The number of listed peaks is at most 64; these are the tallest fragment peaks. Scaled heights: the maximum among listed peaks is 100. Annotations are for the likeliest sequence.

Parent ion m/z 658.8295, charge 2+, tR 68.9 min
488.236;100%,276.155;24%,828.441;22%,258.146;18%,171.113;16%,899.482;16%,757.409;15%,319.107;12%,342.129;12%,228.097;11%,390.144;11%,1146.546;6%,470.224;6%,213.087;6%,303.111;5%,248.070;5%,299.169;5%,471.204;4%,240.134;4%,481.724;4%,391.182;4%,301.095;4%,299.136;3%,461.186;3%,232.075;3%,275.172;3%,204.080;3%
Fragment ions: y2 +EK at 276.155, y3 +D at 391.182, y4 +P at 488.236, y7 +VGI at 757.409, y8 +A at 828.441, y9 +A at 899.482, y11 +SC[Carbamidomethyl] at 1146.546, b2 +VA at 171.113, b3 +S at 258.146, y4-H2O at 470.224, b3-H2O at 240.134, b5-H2O at 471.204, C[Carbamidomethyl]A-CO internal at 204.080, PD internal at 213.087, C[Carbamidomethyl]A internal at 232.075, SC[Carbamidomethyl] internal at 248.070, AAVG internal at 299.169, ASC[Carbamidomethyl]-H2O internal at 301.095, C[Carbamidomethyl]AA internal at 303.111, ASC[Carbamidomethyl] internal at 319.107, PDE internal at 342.129, ASC[Carbamidomethyl]A internal at 390.144
Likeliest peptide: VASC[Carbamidomethyl]AAVGIPDEK
Match confidence: secure
Formula: C55H93N15O20S | Intensity explained: 92% | Bonds covered: 8 of 12 | Protein match: Long-chain-fatty-acid--CoA ligase (fadD2, Q9HYU3) | Position in protein: 489-501 | Species: Pseudomonas aeruginosa | Residues whose order the peaks leave open: V1-A2, V7-I9, E12-K13

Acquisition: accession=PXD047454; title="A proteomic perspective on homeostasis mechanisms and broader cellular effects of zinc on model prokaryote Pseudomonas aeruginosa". The sample was prepared from Pseudomonas aeruginosa PAO1. Sample details: material: cells; medium: M9 minimal medium; time: 16 h (mid-log phase). Protein digestion was performed with trypsin. The spectra were recorded on Q Exactive.